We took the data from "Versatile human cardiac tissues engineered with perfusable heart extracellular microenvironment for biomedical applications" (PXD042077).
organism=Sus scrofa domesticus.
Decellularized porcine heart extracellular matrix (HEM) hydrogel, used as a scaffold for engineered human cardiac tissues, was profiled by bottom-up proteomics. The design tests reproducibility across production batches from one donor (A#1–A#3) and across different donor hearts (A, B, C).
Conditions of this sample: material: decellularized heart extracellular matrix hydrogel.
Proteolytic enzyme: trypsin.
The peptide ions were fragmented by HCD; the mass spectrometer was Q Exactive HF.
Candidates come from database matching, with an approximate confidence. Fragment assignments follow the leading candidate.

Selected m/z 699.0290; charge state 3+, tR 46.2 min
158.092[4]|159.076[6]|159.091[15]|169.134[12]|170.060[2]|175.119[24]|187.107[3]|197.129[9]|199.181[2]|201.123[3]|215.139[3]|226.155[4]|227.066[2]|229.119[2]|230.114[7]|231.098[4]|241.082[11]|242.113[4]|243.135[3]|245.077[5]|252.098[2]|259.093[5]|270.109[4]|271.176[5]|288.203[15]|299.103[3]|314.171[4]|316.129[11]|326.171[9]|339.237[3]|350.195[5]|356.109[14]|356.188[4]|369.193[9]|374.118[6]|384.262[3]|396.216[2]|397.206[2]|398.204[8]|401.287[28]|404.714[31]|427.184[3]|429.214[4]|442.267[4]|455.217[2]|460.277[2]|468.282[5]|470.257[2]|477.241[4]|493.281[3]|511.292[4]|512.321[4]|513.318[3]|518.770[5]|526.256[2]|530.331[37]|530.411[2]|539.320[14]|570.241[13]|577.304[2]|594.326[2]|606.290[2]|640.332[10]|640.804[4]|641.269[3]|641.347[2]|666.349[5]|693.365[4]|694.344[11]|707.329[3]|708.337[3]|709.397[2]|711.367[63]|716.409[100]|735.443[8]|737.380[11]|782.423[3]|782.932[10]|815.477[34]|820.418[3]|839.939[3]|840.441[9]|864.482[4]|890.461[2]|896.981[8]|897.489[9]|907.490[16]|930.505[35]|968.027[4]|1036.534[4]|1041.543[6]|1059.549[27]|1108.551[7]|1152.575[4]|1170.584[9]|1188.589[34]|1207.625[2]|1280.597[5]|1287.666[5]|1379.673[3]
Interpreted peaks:
- 175.119: y_1 +R
- 288.203: y_2 +L
- 401.287: y_3 +I
- 530.331: y_4 +E
- 716.409: y_5 +W
- 815.477: y_6 +V
- 930.505: y_7 +D
- 1059.549: y_8 +E
- 1188.589: y_9 +E
- 1287.666: y_10 +V
- 270.109: b_2 +[Carbamidomethyl]-DP
- 398.204: b_3 +K
- 511.292: b_4 +L
- 640.332: b_5 +E
- 711.367: b_6 +A
- 356.188: b_6++
- 404.714: b_7++ +P
- 907.490: b_8 +V
- 1036.534: b_9 +E
- 518.770: b_9++
- 1280.597: b_11 +ED
- 640.804: b_11++
- 1379.673: b_12 +V
- 158.092: y_1-NH3
- 271.176: y_2-NH3
- 384.262: y_3-NH3
- 512.321: y_4-H2O
- 350.195: y_5-NH3++
- 1041.543: y_8-H2O
- 1170.584: y_9-H2O
- 840.441: y_14-H2O++
- 252.098: b_2-H2O
- 493.281: b_4-H2O
- 694.344: b_6-NH3
- 890.461: b_8-NH3
- 242.113: a_2
- 169.134: internal PV-CO
- 197.129: internal PV
- 201.123: internal VE-CO
- 215.139: internal LE-CO
- 226.155: internal PK
- 227.066: internal ED-H2O
- 229.119: internal VE
- 231.098: internal EE-CO
- 241.082: internal EE-H2O
- 243.135: internal LE
- 245.077: internal ED
- 259.093: internal EE
- 314.171: internal LEA
- 316.129: internal WE
- 326.171: internal PVE
- 339.237: internal PKL
- 356.109: internal EED-H2O
- 374.118: internal EED
- 397.206: internal EAPV
- 429.214: internal WEI
- 442.267: internal KLEA
- 455.217: internal PVEE
- 468.282: internal PKLE
- 539.320: internal PKLEA
- 570.241: internal PVEED
- 159.091: Imm-W
Ranked matches:
* [Carbamidomethyl]-DPKLEAPVEEDVWEILR: likely